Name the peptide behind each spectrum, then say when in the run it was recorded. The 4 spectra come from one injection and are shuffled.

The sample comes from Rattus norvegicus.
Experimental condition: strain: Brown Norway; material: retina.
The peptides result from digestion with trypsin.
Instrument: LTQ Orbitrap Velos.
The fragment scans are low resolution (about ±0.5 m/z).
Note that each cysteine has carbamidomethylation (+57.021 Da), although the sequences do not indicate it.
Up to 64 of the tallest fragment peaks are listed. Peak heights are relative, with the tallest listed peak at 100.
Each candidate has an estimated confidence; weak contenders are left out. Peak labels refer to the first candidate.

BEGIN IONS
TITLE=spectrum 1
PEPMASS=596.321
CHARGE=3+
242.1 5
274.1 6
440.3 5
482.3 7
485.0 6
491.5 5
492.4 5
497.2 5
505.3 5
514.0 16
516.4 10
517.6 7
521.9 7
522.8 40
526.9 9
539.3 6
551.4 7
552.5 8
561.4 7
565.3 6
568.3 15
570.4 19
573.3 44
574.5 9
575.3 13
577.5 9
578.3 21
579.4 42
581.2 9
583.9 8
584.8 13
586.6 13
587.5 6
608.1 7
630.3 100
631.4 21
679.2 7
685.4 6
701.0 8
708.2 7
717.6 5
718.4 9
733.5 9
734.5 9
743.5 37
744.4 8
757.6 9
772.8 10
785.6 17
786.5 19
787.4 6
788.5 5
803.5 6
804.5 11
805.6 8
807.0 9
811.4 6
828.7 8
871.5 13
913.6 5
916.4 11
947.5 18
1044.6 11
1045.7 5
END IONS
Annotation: y2 +VR at 274.1 | y4 +EL at 516.4 | y5 +G at 573.3 | y6 +G at 630.3 | y7 +L at 743.5 | y8 +Q at 871.5 | y15 2+ at 828.7 | b5 at 575.3 | b7 +DL at 803.5 | b8 +L at 916.4 | b9 +Q at 1044.6 | b9 2+ at 522.8 | b10 2+ +L at 579.4 | b13 2+ +GGE at 701.0 | b14 2+ +L at 757.6 | b15 2+ +V at 807.0 | b9-H2O 2+ at 514.0 | b10-H2O 2+ at 570.4 | y5 iso1 at 574.5 | y6 iso1 at 631.4 | y7 iso1 at 744.4 | b9 iso1 at 1045.7
Match: MGTERDLLQLGGELVR (confidence 0.99)
RT: 39.8 min

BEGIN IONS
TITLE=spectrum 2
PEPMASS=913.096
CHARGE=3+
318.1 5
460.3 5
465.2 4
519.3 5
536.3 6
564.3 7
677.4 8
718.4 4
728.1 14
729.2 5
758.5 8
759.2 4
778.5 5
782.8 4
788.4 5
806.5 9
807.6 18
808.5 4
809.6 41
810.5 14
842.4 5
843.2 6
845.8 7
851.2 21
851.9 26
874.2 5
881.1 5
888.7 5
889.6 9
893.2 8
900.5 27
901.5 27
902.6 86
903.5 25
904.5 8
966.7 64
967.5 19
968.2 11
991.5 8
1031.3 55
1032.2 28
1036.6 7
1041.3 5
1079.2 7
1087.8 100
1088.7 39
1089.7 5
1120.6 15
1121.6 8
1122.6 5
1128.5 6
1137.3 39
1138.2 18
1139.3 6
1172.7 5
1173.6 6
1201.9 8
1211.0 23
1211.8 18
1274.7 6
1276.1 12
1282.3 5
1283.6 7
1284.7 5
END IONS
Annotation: y7 at 900.5 | y11 2+ at 728.1 | y12 2+ +Y at 809.6 | y13 2+ +E at 874.2 | y14 2+ +G at 902.6 | y15 2+ +K at 966.7 | y16 2+ +E at 1031.3 | y17 2+ +L at 1087.8 | y18 2+ +V at 1137.3 | y19 2+ +F at 1211.0 | y19 3+ at 807.6 | y20 2+ +M at 1276.1 | y20 3+ at 851.2 | b3 +GEM at 318.1 | b4 +F at 465.2 | b5 +V at 564.3 | b6 +L at 677.4 | b7 +E at 806.5 | b9 +KG at 991.5 | b10 +E at 1120.6 | b11 +Y at 1283.6 | b21 2+ at 1282.3 | b7-H2O at 788.4 | b10 iso1 at 1121.6 | b11 iso1 at 1284.7
Match: GEMFVLEKGEYPRWDTWTSSYR (confidence 0.99)
RT: 41.2 min

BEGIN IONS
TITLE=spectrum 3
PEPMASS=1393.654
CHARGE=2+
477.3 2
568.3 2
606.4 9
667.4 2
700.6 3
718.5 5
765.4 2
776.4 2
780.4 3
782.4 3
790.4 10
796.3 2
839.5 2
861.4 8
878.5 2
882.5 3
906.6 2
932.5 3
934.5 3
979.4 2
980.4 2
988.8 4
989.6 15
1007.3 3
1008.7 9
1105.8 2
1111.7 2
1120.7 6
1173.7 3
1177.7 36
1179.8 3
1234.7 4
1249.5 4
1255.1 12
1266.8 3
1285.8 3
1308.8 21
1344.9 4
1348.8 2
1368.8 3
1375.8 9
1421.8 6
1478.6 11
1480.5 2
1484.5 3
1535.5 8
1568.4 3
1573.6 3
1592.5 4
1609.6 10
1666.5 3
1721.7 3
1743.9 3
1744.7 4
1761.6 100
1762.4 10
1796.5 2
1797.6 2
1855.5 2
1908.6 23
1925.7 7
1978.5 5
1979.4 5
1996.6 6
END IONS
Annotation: y4 at 477.3 | y5 +E at 606.4 | y7 +AI at 790.4 | y9 +QA at 989.6 | y10 +M at 1120.7 | y11 +G at 1177.7 | y12 +M at 1308.8 | y13 +L at 1421.8 | y16 +PEN at 1761.6 | b6 at 718.5 | b7 +C at 878.5 | b12 at 1478.6 | b13 +M at 1609.6 | b16 +GMQ at 1925.7 | y16-H2O at 1743.9 | y16-NH3 at 1744.7 | b8-H2O at 1007.3 | b8-NH3 at 1008.7 | b13-NH3 at 1592.5 | y17 or b16-NH3 at 1908.6
Match: VLLDNYCFPENLMGMQAAIEQAMK (confidence 0.99)
RT: 63.8 min

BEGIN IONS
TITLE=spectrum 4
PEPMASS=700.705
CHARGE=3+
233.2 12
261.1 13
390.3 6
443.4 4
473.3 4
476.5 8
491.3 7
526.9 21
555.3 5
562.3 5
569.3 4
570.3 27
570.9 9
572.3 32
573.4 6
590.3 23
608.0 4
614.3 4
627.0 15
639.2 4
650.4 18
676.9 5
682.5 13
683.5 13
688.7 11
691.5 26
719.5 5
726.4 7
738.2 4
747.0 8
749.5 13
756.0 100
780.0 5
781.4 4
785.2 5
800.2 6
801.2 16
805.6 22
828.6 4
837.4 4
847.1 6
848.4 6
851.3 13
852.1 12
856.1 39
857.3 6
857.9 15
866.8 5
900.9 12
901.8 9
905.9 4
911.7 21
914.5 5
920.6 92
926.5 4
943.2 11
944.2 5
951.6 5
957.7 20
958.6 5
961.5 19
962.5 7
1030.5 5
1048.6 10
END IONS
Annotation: y5 at 569.3 | y9 at 951.6 | y9 2+ at 476.5 | y10 2+ +T at 526.9 | y11 2+ +S at 570.3 | y12 2+ +L at 627.0 | y13 2+ +E at 691.5 | y14 2+ +E at 756.0 | y15 2+ +V at 805.6 | y16 2+ +T at 856.1 | y17 2+ +E at 920.6 | b2 +LF at 261.1 | b3 +E at 390.3 | b4 +T at 491.3 | b5 +V at 590.3 | b6 +E at 719.5 | b7 +E at 848.4 | b8 +L at 961.5 | b9 +S at 1048.6 | y13-H2O 2+ at 682.5 | b5-H2O at 572.3 | b9-H2O at 1030.5 | a2 at 233.2 | b5-H2O iso1 at 573.4 | b8 iso1 at 962.5
Match: LFETVEELSTPLTAHVTGR (confidence 0.99)
RT: 42.0 min